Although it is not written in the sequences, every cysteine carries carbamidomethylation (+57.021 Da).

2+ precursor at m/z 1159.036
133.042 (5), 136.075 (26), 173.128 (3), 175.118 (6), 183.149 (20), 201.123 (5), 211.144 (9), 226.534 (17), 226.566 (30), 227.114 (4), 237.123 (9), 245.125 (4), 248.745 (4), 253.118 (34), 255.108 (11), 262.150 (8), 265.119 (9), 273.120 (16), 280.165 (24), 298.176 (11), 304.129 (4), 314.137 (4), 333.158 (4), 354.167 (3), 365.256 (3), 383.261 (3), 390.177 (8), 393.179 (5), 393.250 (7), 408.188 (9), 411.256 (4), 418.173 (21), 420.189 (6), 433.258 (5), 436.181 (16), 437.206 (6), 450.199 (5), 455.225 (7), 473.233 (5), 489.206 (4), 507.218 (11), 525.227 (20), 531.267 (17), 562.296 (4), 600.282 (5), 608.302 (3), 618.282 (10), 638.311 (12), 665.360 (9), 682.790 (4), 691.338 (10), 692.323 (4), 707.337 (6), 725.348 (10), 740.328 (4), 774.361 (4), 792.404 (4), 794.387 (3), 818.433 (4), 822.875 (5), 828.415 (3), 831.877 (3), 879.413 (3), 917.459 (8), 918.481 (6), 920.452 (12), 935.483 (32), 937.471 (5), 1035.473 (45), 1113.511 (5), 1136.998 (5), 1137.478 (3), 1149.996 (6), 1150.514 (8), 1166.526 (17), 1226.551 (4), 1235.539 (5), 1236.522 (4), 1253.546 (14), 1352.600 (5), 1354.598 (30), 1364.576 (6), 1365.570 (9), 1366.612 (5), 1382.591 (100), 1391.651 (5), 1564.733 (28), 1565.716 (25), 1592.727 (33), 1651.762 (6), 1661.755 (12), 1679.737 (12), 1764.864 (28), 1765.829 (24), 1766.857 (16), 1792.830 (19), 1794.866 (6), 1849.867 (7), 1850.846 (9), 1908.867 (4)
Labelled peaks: {"253.118": "y(2)", "354.167": "y(3)", "525.227": "y(6)", "638.311": "y(7)", "725.348": "y(8)", "935.483": "y(10)", "433.258": "b(3)", "562.296": "b(4)", "691.338": "b(5)", "792.404": "b(6)", "920.452": "b(7)", "1035.473": "b(8)", "1166.526": "b(9)", "1253.546": "b(10)", "1382.591": "b(11)", "740.328": "b(12)^2", "1592.727": "b(13)", "1679.737": "b(14)", "1792.830": "b(15)", "1849.867": "b(16)", "393.179": "y(4)-H2O", "450.199": "y(5)-H2O", "507.218": "y(6)-H2O", "707.337": "y(8)-H2O", "917.459": "y(10)-H2O", "1235.539": "b(10)-H2O", "1236.522": "b(10)-NH3", "618.282": "b(10)-H2O^2", "1364.576": "b(11)-H2O", "1365.570": "b(11)-NH3", "682.790": "b(11)-H2O^2", "1661.755": "b(14)-H2O", "831.877": "b(14)-NH3^2", "1354.598": "a(11)", "1564.733": "a(13)", "1651.762": "a(14)", "1150.514": "p-NH3^2", "173.128": "internal-IS-CO", "183.149": "internal-PI-CO", "201.123": "internal-IS", "211.144": "internal-PI", "237.123": "internal-TY-CO", "265.119": "internal-TY", "273.120": "internal-GGGT", "280.165": "internal-PIS-H2O", "298.176": "internal-PIS", "314.137": "internal-SEP", "136.075": "imm Y"}
ID: IYREETQDMSEPISIGGGTYA
Probability: 0.99
PTMs: none
Bond coverage: 16 of 20
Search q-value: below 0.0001
Protein match: Dipeptidase, putative (Ferpe_1227, H9UCS2)
Specificity: one end was not made by the enzyme

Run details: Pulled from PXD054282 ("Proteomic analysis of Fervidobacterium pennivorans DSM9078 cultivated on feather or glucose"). The specimen is from Fervidobacterium pennivorans DSM 9078. Sample conditions: strain: DSM 9078; genome: CP003260. Protease for the digest: trypsin. Mass spectrometer: Orbitrap Exploris 480.